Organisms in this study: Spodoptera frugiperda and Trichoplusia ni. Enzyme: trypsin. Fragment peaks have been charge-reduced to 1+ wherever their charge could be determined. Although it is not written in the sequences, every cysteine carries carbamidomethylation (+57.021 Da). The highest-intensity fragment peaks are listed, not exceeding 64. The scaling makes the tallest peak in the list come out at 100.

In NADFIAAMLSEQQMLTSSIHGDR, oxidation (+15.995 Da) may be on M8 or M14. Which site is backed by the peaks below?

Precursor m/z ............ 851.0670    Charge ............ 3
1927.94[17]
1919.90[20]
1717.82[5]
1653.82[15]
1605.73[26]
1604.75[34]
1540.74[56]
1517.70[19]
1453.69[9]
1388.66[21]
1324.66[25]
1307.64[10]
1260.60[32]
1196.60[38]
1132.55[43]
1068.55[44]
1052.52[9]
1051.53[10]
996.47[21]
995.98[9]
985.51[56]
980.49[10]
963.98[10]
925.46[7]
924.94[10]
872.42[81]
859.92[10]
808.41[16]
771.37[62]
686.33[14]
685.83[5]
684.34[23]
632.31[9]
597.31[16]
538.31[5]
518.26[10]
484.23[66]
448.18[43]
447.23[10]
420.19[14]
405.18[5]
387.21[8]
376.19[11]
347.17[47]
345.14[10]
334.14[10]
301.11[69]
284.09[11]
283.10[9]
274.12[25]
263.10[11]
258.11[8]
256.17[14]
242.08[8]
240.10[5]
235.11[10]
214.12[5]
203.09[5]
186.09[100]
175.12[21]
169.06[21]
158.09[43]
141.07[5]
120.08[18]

The fragment evidence, y10 at 1132.55, y11 at 1260.60 and y14 at 1604.75, agrees with M14 but not with M8. The modification is on M14: NADFIAAMLSEQQM[+15.9949]LTSSIHGDR.

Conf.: 0.99
Peak labels: 175.12 y1 | 347.17 y3 | 484.23 y4 | 597.31 y5 | 684.34 y6 | 771.37 y7 | 872.42 y8 | 985.51 y9 | 1132.55 y10 | 1260.60 y11 | 1388.66 y12 | 1517.70 y13 | 1604.75 y14 | 1717.82 y15 | 924.94 y16 2+ | 1919.90 y17 | 995.98 y18 2+ | 1052.52 y19 2+ | 186.09 b2 | 301.11 b3 | 448.18 b4 | 632.31 b6 | 1068.55 y10-CH4SO | 1196.60 y11-CH4SO | 1324.66 y12-CH4SO | 685.83 y12-H2O 2+ | 1540.74 y14-CH4SO | 1653.82 y15-CH4SO | 169.06 b2-NH3 | 283.10 b3-H2O | 284.09 b3-NH3 | 158.09 a2 | 420.19 a4 | 203.09 int. AM | 235.11 int. DF-CO | 240.10 int. EQ-H2O | 256.17 int. IAA | 258.11 int. EQ | 263.10 int. DF | 274.12 int. AAM | 334.14 int. ADF | 345.14 int. SEQ | 376.19 int. DFI | 387.21 int. IAAM | 447.23 int. ADFI | 120.08 immonium F